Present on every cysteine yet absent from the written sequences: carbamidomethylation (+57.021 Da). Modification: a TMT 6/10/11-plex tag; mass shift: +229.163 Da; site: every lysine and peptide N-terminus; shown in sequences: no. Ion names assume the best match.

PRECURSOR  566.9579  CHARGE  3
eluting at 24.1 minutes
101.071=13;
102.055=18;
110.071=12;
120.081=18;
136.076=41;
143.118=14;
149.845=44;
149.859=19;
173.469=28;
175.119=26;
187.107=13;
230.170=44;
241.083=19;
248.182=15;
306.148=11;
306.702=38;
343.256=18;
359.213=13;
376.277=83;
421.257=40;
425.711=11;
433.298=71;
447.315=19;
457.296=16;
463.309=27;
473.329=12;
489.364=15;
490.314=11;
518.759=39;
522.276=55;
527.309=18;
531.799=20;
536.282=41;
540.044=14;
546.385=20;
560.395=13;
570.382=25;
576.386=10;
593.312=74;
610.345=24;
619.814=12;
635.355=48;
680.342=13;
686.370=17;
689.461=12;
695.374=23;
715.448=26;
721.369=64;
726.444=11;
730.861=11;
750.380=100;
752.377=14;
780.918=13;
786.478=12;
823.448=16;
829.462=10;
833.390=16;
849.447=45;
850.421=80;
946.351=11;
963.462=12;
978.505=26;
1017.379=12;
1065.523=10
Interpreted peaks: 750.38: y(6), 850.42: b(5), 593.31: b(3), 721.37: b(4), 522.28: b(2), 635.36: y(5), 849.45: y(7), 230.17: intact tag, 536.28: y(4), 136.08: Y immonium, 421.26: y(3), 175.12: y(1), 120.08: F immonium, 102.06: E immonium, 833.39: b(5)-NH3, 101.07: Q immonium, 359.21: b(1)
Peptide call: EYAQEVDVDFVR (high)
Modifications: only the fixed ones
Chemical formula: C73[13C]4H116N17[15N]O25
Theoretical neutral mass: 1697.8464 Da
Precursor error: +3.2 ppm
Explained intensity: 44%

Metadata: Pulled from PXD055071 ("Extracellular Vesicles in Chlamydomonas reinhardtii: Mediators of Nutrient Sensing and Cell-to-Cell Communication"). In terms of species, the sample is from Chlamydomonas reinhardtii. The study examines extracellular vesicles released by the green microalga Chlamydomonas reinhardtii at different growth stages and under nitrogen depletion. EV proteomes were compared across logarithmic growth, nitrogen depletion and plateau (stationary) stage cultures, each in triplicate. The sample: material: extracellular vesicles from culture medium. Digest: trypsin. Run on Orbitrap Fusion, fragmented with HCD.